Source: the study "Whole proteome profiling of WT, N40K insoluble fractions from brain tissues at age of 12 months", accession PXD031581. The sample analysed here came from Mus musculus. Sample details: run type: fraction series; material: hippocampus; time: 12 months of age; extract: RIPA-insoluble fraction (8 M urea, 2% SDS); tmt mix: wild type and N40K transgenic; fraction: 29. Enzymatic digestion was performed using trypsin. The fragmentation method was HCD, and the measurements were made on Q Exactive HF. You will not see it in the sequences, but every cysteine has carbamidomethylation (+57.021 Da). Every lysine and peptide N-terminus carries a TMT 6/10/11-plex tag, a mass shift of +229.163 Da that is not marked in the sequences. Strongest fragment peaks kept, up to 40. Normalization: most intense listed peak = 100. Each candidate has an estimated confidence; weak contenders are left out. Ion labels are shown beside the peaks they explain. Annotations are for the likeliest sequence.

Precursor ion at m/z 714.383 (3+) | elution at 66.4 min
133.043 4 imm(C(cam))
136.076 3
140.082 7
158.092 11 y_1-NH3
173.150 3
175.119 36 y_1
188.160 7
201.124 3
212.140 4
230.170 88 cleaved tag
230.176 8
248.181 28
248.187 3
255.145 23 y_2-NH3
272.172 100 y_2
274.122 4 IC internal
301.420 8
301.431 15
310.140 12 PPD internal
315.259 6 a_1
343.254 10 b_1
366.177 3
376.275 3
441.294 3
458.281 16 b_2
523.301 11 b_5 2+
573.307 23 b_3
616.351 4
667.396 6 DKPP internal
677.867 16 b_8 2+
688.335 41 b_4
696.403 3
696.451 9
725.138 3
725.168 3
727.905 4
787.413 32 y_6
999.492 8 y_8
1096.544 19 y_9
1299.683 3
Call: LDDDKPPDICLEPR 99%
Mods: only the fixed ones | Theoretical neutral mass: 2140.1240 Da | Explained intensity: 79% | Order not fixed by the main ion series: P7-D8, I9-E12